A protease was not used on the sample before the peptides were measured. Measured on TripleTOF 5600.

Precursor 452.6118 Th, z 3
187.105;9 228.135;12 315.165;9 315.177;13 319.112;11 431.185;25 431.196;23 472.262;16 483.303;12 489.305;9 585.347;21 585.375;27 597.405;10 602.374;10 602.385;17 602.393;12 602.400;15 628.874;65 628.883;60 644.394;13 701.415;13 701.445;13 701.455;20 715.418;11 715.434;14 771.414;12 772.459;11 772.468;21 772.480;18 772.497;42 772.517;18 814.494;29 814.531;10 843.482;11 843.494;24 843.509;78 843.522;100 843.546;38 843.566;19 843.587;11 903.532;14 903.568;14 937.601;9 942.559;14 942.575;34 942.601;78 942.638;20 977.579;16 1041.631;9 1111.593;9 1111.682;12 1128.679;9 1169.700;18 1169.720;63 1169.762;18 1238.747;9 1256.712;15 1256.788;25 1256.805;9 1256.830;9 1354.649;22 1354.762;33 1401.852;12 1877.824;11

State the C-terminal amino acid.
K = lysine.

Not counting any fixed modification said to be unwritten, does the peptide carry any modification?
No, nothing to report.

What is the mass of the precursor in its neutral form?
Taking the proton mass 1.00728 off the m/z and then multiplying by 3 gives 1354.814 Da.

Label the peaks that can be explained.
  187.105 b2
  228.135 int GAV
  315.165 b4
  472.262 y3-NH3
  585.347 y4-NH3
  602.374 y4
  628.874 y12^2
  701.445 y5
  772.480 y6
  843.522 y7
  942.601 y8
  1169.720 y11
  1238.747 y12-H2O

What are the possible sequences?
VSGAVVAAVIWRK, 0.99

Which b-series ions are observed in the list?
b2 and b4.

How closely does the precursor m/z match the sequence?
By calculation the m/z is 452.6101, which means an error of +3.7 ppm.

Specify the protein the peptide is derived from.
HLA class I histocompatibility antigen, alpha chain E (HLA-E, P13747), residues 319 to 331.